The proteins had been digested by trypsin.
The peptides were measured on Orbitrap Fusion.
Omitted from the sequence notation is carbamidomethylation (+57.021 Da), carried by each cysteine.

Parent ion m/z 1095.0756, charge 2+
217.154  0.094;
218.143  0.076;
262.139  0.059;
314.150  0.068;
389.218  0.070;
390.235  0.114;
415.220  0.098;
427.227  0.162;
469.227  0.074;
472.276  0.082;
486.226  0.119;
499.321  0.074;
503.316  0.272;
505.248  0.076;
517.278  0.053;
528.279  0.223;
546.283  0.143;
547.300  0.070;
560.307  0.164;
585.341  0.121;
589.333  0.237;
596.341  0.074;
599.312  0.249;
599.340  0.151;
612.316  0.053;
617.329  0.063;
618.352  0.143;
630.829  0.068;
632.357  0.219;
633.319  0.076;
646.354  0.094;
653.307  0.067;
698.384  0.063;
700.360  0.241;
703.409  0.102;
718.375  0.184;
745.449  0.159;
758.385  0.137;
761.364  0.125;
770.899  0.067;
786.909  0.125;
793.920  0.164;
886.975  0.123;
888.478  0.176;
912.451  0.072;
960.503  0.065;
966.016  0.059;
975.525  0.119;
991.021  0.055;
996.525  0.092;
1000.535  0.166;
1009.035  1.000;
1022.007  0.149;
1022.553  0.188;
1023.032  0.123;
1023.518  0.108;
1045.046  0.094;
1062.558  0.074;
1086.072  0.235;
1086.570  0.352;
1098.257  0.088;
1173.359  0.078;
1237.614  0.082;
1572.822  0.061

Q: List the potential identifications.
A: TAPFSITGLSSGSHTIEIKDK
Match confidence: firm, 99%
Other contenders: none

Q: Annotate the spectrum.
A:
y2 262.139
y3 390.235
b5-H2O 486.226
y4 503.316
a6 589.333
b6-H2O 599.312
b6 617.329
y5 632.357
b7-H2O 700.360
b7 718.375
y6 745.449
y15^2 786.909
y17^2 886.975
b9 888.478
y18^2 960.503
b10 975.525
y19-NH3^2 1000.535
y19^2 1009.035
b20^2 1022.007
b11 1062.558
precursor-H2O^2 1086.072
precursor-NH3^2 1086.570
y15 1572.822

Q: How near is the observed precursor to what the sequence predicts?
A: The calculated m/z comes out at 1095.0761, for an error of -0.4 ppm.

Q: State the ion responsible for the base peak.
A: The peak at m/z 1009.035 is y19^2: the last 19 residues (PFSITGLSSGSHTIEIKDK), charge 2+.

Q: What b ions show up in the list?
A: b6, b7, b9, b10, b11 and b20.